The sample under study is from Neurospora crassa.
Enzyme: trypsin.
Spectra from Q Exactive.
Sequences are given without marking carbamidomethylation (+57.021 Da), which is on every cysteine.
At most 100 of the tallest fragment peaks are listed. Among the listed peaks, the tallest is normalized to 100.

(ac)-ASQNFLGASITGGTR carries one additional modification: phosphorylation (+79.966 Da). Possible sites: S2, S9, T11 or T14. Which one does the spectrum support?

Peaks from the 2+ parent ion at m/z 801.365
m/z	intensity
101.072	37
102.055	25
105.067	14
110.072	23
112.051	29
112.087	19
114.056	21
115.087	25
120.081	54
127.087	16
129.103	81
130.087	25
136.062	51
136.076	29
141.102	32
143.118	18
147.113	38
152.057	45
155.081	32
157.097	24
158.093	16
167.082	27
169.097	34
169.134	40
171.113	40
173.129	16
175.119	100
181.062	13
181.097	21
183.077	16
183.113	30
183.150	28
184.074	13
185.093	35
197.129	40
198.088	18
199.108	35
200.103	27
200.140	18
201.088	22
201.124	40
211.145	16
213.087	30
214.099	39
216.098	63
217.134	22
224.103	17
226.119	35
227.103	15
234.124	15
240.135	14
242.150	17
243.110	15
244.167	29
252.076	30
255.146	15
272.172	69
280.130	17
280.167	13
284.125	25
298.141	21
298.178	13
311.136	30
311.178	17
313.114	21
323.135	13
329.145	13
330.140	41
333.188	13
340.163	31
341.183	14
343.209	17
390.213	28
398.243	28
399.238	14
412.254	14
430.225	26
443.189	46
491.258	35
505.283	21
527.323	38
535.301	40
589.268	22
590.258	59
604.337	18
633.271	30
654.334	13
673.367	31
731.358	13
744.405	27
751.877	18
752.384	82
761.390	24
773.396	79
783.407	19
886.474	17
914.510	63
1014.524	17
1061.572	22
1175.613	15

Result: site S9, (ac)-ASQNFLGAS(ph)ITGGTR. y5 at 491.258 and y6 at 604.337: consistent with S9, not with T11. Looking at y4 at 390.213, y5 at 491.258 and y6 at 604.337, the match is with S9, not with T14. S9 accounts for b2 at 201.088, b4 at 443.189 and b5 at 590.258, which S2 cannot do.

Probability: 0.90
Assignments:
y1 175.119
precursor-H3PO4^2+ 752.384
y10-H3PO4 914.510
TGG internal 216.098
b5 590.258
F immonium 120.081
b4 443.189
SQN internal 330.140
Q immonium 101.072
y5 491.258
y7-H3PO4 673.367
b3-H2O 311.136
y4 390.213
y8-H3PO4 744.405
y11-H3PO4 1061.572
b2 201.088
b1 114.056
R-NH3 immonium 112.087
TGG-H2O internal 198.088
y6 604.337
LGA internal 242.150
b2-H2O 183.077
y1-NH3 158.093
y12-H3PO4 1175.613
y3 333.188
b3 329.145